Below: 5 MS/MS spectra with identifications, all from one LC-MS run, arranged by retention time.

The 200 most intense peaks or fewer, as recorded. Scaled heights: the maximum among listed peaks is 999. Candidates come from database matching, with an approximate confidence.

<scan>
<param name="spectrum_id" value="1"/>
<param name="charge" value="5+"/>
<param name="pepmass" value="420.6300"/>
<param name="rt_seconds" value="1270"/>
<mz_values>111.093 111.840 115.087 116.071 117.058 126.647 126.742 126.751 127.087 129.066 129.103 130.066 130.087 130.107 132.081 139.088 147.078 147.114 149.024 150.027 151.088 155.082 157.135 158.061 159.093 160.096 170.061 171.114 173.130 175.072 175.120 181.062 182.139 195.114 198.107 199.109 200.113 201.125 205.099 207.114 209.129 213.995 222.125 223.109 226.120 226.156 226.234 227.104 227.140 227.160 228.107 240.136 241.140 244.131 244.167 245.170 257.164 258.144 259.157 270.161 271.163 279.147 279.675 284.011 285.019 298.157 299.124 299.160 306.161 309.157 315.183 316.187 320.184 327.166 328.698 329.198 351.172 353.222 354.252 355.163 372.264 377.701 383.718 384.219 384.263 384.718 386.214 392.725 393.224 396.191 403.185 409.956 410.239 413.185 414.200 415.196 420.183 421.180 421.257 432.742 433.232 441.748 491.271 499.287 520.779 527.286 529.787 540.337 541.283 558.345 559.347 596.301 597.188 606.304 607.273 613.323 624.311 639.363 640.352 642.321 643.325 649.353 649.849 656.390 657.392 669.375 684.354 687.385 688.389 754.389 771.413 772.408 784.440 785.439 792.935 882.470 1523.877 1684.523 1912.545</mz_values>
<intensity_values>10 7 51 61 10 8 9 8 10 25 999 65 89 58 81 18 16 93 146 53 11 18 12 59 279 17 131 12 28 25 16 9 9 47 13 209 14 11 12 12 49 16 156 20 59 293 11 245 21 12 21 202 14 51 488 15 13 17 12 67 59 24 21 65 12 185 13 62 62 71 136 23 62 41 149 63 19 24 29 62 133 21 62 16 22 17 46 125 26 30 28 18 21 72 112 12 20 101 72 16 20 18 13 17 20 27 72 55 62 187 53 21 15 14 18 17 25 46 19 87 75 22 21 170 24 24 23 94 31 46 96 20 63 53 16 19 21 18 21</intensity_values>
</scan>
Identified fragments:
ion	m/z
y1 +K	147.114
y2 +P	244.167
y3 +K	372.264
y4 +W	558.345
y4^2	279.675
y5 +E	687.385
y6 +P	784.440
y6^2	392.725
b2 +EK	258.144
b13^2	771.413
y1-H2O	129.103
y1-NH3	130.087
y2-H2O	226.156
y2-NH3	227.140
y3-H2O	354.252
y4-H2O	540.337
y5-H2O	669.375
y6-H2O^2	383.718
b2-H2O	240.136
b3-H2O	327.166
b4-H2O	414.200
b5-H2O	527.286
b6-H2O	642.321
b11-H2O^2	649.353
internal SSLD	403.185
internal PEW	413.185
internal PEWK	541.283
W immonium	159.093
y1-H2O+i	130.107
W immonium+i	160.096
b2-H2O+i	241.140
y2+i	245.170
y6-H2O^2+i	384.219
y6^2+i	393.224
y4+i	559.347
b6-H2O+i	643.325
b11-H2O^2+i	649.849
y5+i	688.389
y6+i	785.439
Possible peptides:
1) EKSSLDKRKQDPEWKPK: probable, 90%
Modified residues: none; Molecular formula: C92H151N27O29; Monoisotopic mass: 2098.1171 Da; Matched intensity: 50%

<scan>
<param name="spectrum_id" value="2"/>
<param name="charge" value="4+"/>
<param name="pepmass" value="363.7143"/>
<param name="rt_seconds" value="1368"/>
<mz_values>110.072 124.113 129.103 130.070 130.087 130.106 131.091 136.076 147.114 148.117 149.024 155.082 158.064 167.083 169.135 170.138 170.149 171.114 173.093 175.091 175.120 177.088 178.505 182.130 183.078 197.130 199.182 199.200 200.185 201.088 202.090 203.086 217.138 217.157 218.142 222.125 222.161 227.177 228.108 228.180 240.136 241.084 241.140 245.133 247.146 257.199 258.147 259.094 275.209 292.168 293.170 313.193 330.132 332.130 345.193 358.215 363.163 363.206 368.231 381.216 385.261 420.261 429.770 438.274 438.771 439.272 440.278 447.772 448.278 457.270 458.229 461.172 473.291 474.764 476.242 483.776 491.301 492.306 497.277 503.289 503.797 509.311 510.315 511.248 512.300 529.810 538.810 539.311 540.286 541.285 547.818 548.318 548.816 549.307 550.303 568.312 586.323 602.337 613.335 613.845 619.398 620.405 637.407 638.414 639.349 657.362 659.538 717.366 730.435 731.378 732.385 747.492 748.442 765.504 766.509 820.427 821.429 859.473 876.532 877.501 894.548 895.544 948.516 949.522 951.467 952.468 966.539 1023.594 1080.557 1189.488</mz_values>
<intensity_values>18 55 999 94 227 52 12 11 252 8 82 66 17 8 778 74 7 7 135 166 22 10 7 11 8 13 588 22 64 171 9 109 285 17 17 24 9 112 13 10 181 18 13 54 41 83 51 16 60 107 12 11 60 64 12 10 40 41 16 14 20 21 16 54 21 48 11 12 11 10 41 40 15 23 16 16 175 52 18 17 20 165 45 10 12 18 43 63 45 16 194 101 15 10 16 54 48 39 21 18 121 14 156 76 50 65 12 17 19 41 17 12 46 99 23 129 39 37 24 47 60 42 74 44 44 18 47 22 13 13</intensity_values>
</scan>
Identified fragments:
ion	m/z
y1 +K	147.114
y2 +K	275.209
y3 +Y	438.274
y4 +A	509.311
y5 +K	637.407
y6 +K	765.504
y7 +E	894.548
y7^2	447.772
y8 +E	1023.594
y8^2	512.300
y9^2 +A	547.818
y10^2 +M	613.335
b2 +LL	227.177
b3 +M	358.215
y1-H2O	129.103
y1-NH3	130.087
y2-H2O	257.199
y3-H2O	420.261
y4-H2O	491.301
y7-H2O	876.532
y8-H2O^2	503.289
y9-H2O^2	538.810
b5-H2O	540.286
a2	199.182
internal AEE	330.132
internal MAE	332.130
internal KAY	363.206
internal AEEK	458.229
internal MAEE	461.172
Y immonium	136.076
y1-H2O+i	130.106
y1-NH3+i	131.091
y1+i	148.117
a2+i	200.185
b2+i	228.180
y7^2+i	448.278
y4-H2O+i	492.306
y4+i	510.315
b5-H2O+i	541.285
y9^2+i	548.318
y9^2+2i	548.816
y5+i	638.414
y6+i	766.509
y7+i	895.544
Possible peptides:
1) LLMAEEKKAYKK: confident, 99%
Modified residues: none; Molecular formula: C66H114N16O18S; Monoisotopic mass: 1450.8218 Da; Matched intensity: 50%

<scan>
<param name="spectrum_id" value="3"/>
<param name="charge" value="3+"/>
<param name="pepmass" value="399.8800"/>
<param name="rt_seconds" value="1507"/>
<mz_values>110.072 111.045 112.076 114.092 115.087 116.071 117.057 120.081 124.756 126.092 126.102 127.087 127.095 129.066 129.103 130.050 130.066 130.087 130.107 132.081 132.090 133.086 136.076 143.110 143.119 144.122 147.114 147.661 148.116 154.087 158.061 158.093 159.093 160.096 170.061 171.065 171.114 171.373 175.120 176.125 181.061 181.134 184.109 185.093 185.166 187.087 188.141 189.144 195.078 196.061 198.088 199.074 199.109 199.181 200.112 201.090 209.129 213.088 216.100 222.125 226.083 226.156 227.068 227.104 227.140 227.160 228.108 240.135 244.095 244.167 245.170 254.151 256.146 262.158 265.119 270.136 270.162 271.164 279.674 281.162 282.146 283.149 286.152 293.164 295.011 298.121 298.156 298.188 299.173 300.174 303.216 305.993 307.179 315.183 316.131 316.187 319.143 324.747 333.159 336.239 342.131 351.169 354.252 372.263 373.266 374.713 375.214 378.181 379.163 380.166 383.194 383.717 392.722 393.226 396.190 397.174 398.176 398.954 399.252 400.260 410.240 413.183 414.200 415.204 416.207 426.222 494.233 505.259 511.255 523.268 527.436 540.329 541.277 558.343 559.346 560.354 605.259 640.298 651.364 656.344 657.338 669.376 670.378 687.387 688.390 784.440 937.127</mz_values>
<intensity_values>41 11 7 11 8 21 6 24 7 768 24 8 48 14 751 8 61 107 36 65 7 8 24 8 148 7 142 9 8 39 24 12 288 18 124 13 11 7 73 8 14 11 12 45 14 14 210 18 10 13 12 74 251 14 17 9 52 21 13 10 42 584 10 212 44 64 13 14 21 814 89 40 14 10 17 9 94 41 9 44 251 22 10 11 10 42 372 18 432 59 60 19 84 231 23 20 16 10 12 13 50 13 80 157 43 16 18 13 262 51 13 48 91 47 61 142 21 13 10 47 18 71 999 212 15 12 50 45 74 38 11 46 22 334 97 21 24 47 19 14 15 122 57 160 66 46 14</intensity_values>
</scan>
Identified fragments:
ion	m/z
y1 +K	147.114
y2 +P	244.167
y3 +K	372.263
y4 +W	558.343
y4^2	279.674
y5 +E	687.387
y6 +P	784.440
y6^2	392.722
b1 +(ac)-K	171.114
b2 +Q	299.173
b3 +D	414.200
b4 +P	511.255
b5 +E	640.298
y1-H2O	129.103
y1-NH3	130.087
y2-H2O	226.156
y2-NH3	227.140
y3-H2O	354.252
y4-H2O	540.329
y5-H2O	669.376
y6-H2O^2	383.717
y8-H2O^2	505.259
b2-H2O	281.162
b2-NH3	282.146
b3-H2O	396.190
b3-NH3	397.174
a1	143.119
internal DP-CO	185.093
internal PE-CO	199.109
internal DP	213.088
internal QD-CO	216.100
internal PE	227.104
internal QD	244.095
internal EW-H2O	298.121
internal WK	315.183
internal EW	316.131
internal DPE	342.131
internal PEW	413.183
internal PEWK	541.277
W immonium	159.093
a1+i	144.122
y1+i	148.116
W immonium+i	160.096
internal PE-CO+i	200.112
internal PE+i	228.108
y2+i	245.170
b2-NH3+i	283.149
b2+i	300.174
internal WK+i	316.187
y3+i	373.266
y6^2+i	393.226
b3-NH3+i	398.176
b3+i	415.204
b3+2i	416.207
y4+i	559.346
y4+2i	560.354
y5-H2O+i	670.378
y5+i	688.390
Possible peptides:
1) (ac)-KQDPEWKPK: probable, 90%
Modified residues: acetylation on the N-terminus; Molecular formula: C55H84N14O16; Monoisotopic mass: 1196.6190 Da; Matched intensity: 68%

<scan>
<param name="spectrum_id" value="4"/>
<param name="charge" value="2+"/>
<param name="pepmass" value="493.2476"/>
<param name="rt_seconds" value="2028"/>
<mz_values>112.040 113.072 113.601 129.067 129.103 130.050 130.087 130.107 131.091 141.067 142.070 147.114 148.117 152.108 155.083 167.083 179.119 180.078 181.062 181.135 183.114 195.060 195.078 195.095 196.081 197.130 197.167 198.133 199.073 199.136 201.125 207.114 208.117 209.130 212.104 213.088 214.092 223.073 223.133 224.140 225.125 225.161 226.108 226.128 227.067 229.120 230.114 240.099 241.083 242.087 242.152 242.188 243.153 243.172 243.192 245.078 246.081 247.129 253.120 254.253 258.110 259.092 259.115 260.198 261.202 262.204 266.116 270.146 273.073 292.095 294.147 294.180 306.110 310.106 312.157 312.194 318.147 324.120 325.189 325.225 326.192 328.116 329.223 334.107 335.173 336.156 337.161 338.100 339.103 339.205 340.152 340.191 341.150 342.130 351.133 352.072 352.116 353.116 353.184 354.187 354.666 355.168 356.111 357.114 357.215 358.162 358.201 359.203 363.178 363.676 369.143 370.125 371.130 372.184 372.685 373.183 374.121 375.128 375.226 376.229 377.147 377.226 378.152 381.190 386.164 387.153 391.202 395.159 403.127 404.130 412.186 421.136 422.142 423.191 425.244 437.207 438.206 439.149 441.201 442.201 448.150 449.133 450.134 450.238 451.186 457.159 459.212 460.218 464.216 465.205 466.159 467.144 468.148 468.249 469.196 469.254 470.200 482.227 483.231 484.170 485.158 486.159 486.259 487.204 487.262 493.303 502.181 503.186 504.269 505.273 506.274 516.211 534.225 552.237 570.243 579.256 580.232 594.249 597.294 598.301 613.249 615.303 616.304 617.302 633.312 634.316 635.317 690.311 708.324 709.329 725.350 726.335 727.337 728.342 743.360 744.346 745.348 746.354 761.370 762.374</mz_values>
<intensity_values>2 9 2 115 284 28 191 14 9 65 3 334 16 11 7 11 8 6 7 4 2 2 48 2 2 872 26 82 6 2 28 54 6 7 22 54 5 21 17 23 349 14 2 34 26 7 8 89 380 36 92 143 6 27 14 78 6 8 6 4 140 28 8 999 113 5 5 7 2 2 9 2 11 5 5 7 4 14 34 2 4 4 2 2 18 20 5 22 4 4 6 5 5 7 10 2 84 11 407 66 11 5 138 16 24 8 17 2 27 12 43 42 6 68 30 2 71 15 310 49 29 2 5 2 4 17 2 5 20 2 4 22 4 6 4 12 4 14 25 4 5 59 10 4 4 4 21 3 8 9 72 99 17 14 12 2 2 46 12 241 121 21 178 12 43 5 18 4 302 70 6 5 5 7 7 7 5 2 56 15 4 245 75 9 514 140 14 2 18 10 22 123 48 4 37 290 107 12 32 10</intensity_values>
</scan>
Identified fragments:
ion	m/z
y1 +K	147.114
y2 +L	260.198
y3 +D	375.226
y4 +E	504.269
y5 +E	633.312
y6 +Q	761.370
y6^2	381.190
b1 +(pyro)-Q	112.040
b2 +L	225.125
b3 +Q	353.184
b4 +E	482.227
y1-H2O	129.103
y1-NH3	130.087
y2-H2O	242.188
y2-NH3	243.172
y3-H2O	357.215
y3-NH3	358.201
y4-H2O	486.259
y5-H2O	615.303
y6-H2O	743.360
y6-NH3	744.346
y6-H2O^2	372.184
b2-H2O	207.114
b3-H2O	335.173
b3-NH3	336.156
b4-H2O	464.216
b4-NH3	465.205
b5-NH3	594.249
a2	197.130
a3	325.189
internal DL-CO	201.125
internal ED-H2O	227.067
internal DL	229.120
internal QE-CO	230.114
internal QE-H2O	240.099
internal EE-H2O	241.083
internal LQ	242.152
internal ED	245.078
internal QE	258.110
internal EE	259.092
internal EDL-H2O	340.152
internal EED-H2O	356.111
internal EDL	358.162
internal QEE-H2O	369.143
internal EED	374.121
internal QEE	387.153
internal EEDL	487.204
internal QEED	502.181
y1-H2O+i	130.107
y1-NH3+i	131.091
y1+i	148.117
a2+i	198.133
a2+2i	199.136
b2-H2O+i	208.117
b2+i	226.128
internal EE-H2O+i	242.087
internal LQ+i	243.153
y2-H2O+i	243.192
internal ED+i	246.081
internal QE+i	259.115
y2+i	261.202
y2+2i	262.204
a3+i	326.192
b3-NH3+i	337.161
b3+i	354.187
internal EED-H2O+i	357.114
y3-NH3+i	359.203
y6-H2O^2+i	372.685
internal EED+i	375.128
y3+i	376.229
b4+i	483.231
y4-H2O+i	487.262
internal QEED+i	503.186
y4+i	505.273
y4+2i	506.274
y5-H2O+i	616.304
y5-H2O+2i	617.302
y5+i	634.316
y5+2i	635.317
y6-NH3+i	745.348
y6-NH3+2i	746.354
y6+i	762.374
Possible peptides:
1) (pyro)-QLQEEDLK: confident, 99%
Modified residues: cyclisation to pyroglutamate on the N-terminus; Molecular formula: C42H68N10O17; Monoisotopic mass: 984.4764 Da; Matched intensity: 79%

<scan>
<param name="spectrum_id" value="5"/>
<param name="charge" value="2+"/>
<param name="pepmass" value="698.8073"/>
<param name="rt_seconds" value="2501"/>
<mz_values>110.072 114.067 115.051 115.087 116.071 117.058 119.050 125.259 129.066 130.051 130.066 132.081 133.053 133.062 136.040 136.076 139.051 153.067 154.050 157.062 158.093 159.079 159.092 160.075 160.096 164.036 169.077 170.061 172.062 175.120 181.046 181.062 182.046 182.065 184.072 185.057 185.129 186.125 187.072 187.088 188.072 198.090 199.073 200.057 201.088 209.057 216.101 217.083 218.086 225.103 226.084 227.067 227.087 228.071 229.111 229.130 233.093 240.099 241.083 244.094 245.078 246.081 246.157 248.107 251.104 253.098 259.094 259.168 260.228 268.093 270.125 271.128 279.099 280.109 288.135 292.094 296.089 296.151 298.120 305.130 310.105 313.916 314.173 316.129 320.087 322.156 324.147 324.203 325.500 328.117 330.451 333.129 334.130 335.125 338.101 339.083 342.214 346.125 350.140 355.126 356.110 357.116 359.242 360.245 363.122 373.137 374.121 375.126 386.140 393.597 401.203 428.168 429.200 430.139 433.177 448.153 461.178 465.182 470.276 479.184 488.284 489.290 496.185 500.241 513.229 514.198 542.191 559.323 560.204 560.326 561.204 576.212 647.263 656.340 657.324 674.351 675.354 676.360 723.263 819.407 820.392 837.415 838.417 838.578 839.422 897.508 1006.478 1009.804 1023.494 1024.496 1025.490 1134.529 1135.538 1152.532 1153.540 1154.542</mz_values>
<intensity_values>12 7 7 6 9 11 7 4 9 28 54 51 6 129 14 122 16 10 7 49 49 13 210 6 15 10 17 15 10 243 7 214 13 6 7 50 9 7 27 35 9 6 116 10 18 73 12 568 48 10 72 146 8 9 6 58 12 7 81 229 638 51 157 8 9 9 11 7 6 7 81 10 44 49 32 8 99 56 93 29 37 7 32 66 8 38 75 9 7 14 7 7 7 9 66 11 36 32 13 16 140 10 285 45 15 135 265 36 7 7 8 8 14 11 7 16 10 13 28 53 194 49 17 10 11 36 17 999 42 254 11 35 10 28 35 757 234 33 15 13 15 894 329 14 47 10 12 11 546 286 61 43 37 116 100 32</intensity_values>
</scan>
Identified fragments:
ion	m/z
y1 +R	175.120
y2 +A	246.157
y3 +I	359.242
y4 +E	488.284
y5 +A	559.323
y6 +D	674.351
y7 +Y	837.415
y8 +W	1023.494
y9 +E	1152.532
b2 +DQ(deam)	245.078
b3 +E	374.121
b4 +W	560.204
b5 +Y	723.263
y1-NH3	158.093
y2-NH3	229.130
y3-NH3	342.214
y4-H2O	470.276
y6-H2O	656.340
y6-NH3	657.324
y7-H2O	819.407
y7-NH3	820.392
y9-H2O	1134.529
b2-H2O	227.067
b3-H2O	356.110
b4-H2O	542.191
a2	217.083
a3	346.125
internal DA-CO	159.079
internal IA	185.129
internal DA	187.072
internal AE	201.088
internal Q(deam)E-H2O	241.083
internal YD-CO	251.104
internal Q(deam)E	259.094
internal YD	279.099
internal EW-CO	288.135
internal EW-H2O	298.120
internal AEI	314.173
internal EW	316.129
internal DAEI	429.200
internal WYD	465.182
Y immonium	136.076
W immonium	159.092
W immonium+i	160.096
a2+i	218.086
b2-H2O+i	228.071
b2+i	246.081
b3-H2O+i	357.116
y3+i	360.245
b3+i	375.126
y4+i	489.290
y5+i	560.326
b4+i	561.204
y6+i	675.354
y6+2i	676.360
y7+i	838.417
y7+2i	839.422
y8+i	1024.496
y9-H2O+i	1135.538
y9+i	1153.540
y9+2i	1154.542
Possible peptides:
1) DQ(deam)EWYDAEIAR: confident, 99%
Modified residues: deamidation on Q2; Molecular formula: C61H85N15O23; Monoisotopic mass: 1395.5943 Da; Matched intensity: 77%

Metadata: Derived from Homo sapiens. enzyme=trypsin. Which fragmentation method? HCD.